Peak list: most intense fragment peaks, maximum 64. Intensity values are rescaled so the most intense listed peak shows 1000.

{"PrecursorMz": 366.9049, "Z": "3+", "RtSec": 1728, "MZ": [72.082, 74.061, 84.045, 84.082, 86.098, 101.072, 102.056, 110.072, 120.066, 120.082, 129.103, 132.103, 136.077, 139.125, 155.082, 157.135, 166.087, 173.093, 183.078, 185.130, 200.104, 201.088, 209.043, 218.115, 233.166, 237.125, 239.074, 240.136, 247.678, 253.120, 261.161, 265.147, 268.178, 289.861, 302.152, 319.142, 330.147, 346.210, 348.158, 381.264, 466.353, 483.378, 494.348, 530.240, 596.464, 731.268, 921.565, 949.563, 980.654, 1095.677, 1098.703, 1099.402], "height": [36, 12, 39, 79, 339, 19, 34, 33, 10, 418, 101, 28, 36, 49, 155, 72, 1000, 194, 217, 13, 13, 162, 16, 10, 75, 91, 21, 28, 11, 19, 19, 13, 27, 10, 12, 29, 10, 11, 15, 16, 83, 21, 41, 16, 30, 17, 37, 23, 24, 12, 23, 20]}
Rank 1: KRLLLEKQA
P(correct): 90%
Modifications: none | Chemical formula: C49H91N15O13 | Precursor mass error: +0.7 ppm | Bonds covered: 2 of 8 | Protein match: 3-phosphoinositide-dependent protein kinase 1 (PDPK1, O15530) | Position in protein: 435-443 | Taxon: Homo sapiens
Peak annotations: 84.045: imm. E-H2O | 84.082: imm. K-NH3 | 86.098: imm. L/I | 101.072: imm. Q | 102.056: imm. E | 200.104: y2-H2O | 201.088: y2-NH3 | 218.115: y2 | 247.678: b4-NH3 2+ | 268.178: b2-NH3 | 346.210: y3 | 381.264: b3-NH3 | 494.348: b4-NH3 | 1098.703: precursor

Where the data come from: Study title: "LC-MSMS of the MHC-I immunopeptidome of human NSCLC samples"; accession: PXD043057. Organism of origin: Homo sapiens. Conditions of this sample: material: lung tumor tissue; clinical group: non-small cell lung carcinoma; extract: MHC class I immunoprecipitation (W6/32), eluted peptides. There was no protease digestion in this experiment. The instrument in this experiment was orbitrap.